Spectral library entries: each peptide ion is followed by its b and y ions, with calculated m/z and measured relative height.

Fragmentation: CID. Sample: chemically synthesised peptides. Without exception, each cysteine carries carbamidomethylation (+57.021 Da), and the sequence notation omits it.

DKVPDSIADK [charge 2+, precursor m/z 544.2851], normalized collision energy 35
244.129	15	b2
262.140	1	y2
267.150	1	y5^2
278.142	1	b5^2
333.177	1	y3
343.198	31	b3
373.190	1	y7^2
422.724	1	y8^2
440.250	1	b4
446.261	1	y4
471.232	1	b9^2
486.772	13	y9^2
533.293	6	y5
555.277	2	b5
642.309	1	b6
648.320	1	y6
745.373	100	y7
755.393	1	b7
826.430	1	b8
844.441	26	y8
941.457	2	b9
972.536	1	y9

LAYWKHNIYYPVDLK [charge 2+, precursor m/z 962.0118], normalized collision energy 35
348.192	5	b3
375.224	11	y3
474.292	3	y4
534.271	13	b4
571.345	63	y5
595.311	2	b9^2
631.332	7	y10^2
662.366	8	b5
695.380	3	y11^2
734.408	38	y6
788.420	7	y12^2
832.417	78	b13^2
869.951	12	y13^2
888.959	27	b14^2
897.472	60	y7
913.468	17	b7
1010.556	18	y8
1026.552	24	b8
1124.599	37	y9
1189.615	27	b9
1261.658	100	y10
1352.679	82	b10
1389.753	17	y11
1449.731	1	b11
1548.800	9	b12
1575.832	1	y12
1663.827	23	b13
1738.895	1	y13
1776.911	1	b14

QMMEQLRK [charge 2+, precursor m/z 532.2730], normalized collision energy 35
260.106	14	b2
272.682	4	y4^2
303.214	16	y2
337.203	2	y5^2
391.147	13	b3
402.723	24	y6^2
416.298	18	y3
459.220	57	b7^2
468.244	100	y7^2
520.189	25	b4
544.357	30	y4
648.248	5	b5
673.399	31	y5
761.332	11	b6
804.440	58	y6
917.433	83	b7
935.480	27	y7

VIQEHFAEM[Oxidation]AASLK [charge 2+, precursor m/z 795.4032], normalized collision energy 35
260.197	6	y2
341.218	11	b3
347.229	19	y3
383.194	1	y7^2
413.216	1	b7^2
418.266	12	y4
470.261	13	b4
489.303	11	y5
492.247	1	y9^2
551.255	6	b9^2
560.776	29	y10^2
586.774	14	b10^2
607.320	47	b5
622.292	5	b11^2
625.298	9	y11^2
636.339	23	y6
665.808	5	b12^2
689.327	48	y12^2
722.350	2	b13^2
745.869	40	y13^2
754.388	99	b6
765.381	42	y7
825.425	24	b7
836.418	71	y8
954.468	35	b8
983.487	100	y9
1101.503	15	b9
1120.546	78	y10
1172.541	15	b10
1243.578	33	b11
1249.588	38	y11
1330.610	12	b12
1377.647	13	y12
1443.694	7	b13

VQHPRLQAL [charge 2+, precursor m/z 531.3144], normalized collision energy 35
203.139	1	y2
228.134	11	b2
231.627	1	b4^2
331.198	1	y3
349.221	1	y6^2
365.193	34	b3
366.219	5	b6^2
417.751	100	y7^2
430.248	17	b7^2
444.282	1	y4
462.246	1	b4
465.767	22	b8^2
481.780	3	y8^2
600.383	3	y5
618.347	2	b5
697.436	68	y6
731.431	2	b6
834.494	45	y7
859.490	3	b7
930.527	1	b8
962.553	1	y8

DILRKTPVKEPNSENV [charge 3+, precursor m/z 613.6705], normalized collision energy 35
229.118	2	b2
232.129	6	y2
342.202	1	b3
361.172	1	y3
364.227	5	b6^2
412.753	1	b7^2
448.204	2	y4
458.722	1	y8^2
462.287	3	b8^2
498.303	4	b4
508.256	1	y9^2
526.335	8	b9^2
556.783	15	y10^2
590.856	9	b10^2
607.307	1	y11^2
626.398	8	b5
639.382	1	b11^2
659.299	3	y6
671.354	1	y12^2
696.404	6	b12^2
727.446	5	b6
739.920	11	b13^2
749.405	1	y13^2
788.342	4	y7
804.441	100	b14^2
805.947	14	y14^2
824.499	1	b7
862.489	23	y15^2
916.437	2	y8
923.567	2	b8
1015.505	1	y9
1051.662	1	b9
1112.558	2	y10
1180.705	1	b10
1213.606	1	y11
1277.758	1	b11
1391.801	1	b12